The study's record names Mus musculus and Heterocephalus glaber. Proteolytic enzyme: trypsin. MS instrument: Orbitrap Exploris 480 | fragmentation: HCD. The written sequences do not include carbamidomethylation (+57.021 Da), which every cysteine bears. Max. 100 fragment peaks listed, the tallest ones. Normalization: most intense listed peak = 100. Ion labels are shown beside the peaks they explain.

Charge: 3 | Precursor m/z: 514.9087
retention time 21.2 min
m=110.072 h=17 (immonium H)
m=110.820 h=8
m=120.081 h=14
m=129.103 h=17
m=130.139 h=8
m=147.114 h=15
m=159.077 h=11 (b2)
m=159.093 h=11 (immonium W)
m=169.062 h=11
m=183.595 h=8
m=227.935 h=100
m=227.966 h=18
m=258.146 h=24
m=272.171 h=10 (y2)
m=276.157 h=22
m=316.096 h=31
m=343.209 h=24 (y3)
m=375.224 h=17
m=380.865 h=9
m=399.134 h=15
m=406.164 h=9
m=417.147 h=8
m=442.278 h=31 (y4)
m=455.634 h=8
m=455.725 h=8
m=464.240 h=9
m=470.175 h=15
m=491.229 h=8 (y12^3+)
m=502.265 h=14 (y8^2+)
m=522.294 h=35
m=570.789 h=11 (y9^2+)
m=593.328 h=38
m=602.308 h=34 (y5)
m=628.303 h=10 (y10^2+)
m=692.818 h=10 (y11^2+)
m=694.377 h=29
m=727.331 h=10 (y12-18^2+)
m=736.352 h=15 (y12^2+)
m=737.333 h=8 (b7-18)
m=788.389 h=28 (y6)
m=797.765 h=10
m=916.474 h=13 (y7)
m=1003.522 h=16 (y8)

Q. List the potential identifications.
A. ASEDHSKWCVAPR
Certainty: 99%
Apparently also in the isolation window: EGM[Oxidation]TAFVEK, charge 2, m/z 514.24; its peaks: 147.11 = y1; 276.16 = y2; 375.22 = y3; 522.29 = y4; 593.33 = y5; 694.38 = y6